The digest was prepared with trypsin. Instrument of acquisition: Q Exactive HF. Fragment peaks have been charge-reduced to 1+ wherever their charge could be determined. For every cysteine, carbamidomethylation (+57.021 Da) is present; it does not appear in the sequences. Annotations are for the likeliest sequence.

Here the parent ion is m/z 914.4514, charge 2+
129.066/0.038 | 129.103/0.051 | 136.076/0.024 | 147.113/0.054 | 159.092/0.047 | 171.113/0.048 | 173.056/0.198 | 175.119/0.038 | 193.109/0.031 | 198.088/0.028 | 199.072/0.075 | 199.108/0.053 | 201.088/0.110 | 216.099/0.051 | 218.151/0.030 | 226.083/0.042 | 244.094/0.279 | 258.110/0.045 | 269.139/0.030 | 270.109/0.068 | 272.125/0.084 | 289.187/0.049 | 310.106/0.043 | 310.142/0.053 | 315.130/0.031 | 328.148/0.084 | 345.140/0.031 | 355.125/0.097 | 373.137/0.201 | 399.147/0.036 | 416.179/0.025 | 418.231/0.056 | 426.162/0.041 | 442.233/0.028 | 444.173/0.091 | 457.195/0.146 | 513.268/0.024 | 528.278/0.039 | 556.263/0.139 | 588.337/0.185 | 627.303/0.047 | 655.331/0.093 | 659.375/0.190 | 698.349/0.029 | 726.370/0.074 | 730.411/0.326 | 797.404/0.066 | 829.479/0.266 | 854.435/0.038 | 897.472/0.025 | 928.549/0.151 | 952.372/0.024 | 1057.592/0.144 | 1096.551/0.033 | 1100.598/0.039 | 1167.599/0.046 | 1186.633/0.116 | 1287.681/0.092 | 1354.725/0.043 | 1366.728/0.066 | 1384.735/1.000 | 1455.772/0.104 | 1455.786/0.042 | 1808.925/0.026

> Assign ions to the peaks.
147.11 is y1 +K, 218.15 is y2 +A, 289.19 is y3 +A, 418.23 is y4 +E, 588.34 is y6 +GL, 659.38 is y7 +A, 730.41 is y8 +A, 829.48 is y9 +V, 928.55 is y10 +V, 1057.59 is y11 +E, 1186.63 is y12 +E, 1287.68 is y13 +T, 1384.74 is y14 +P, 1455.77 is y15 +A, 173.06 is b2 +DG, 244.09 is b3 +A, 373.14 is b4 +E, 444.17 is b5 +A, 129.10 is y1-H2O, 1366.73 is y14-H2O, 226.08 is b3-H2O, 355.13 is b4-H2O, 426.16 is b5-H2O, 216.10 is a3, 345.14 is a4, 416.18 is a5, 129.07 is internal-GA, 171.11 is internal-VA, 199.11 is internal-PT, 201.09 is internal-AE, 258.11 is internal-GAE, 272.13 is internal-AEA, 457.20 is internal-PTEE, 556.26 is internal-PTEEV, 655.33 is internal-PTEEVV

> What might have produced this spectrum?
DGAEAPTEEVVAAGLEAAK 99%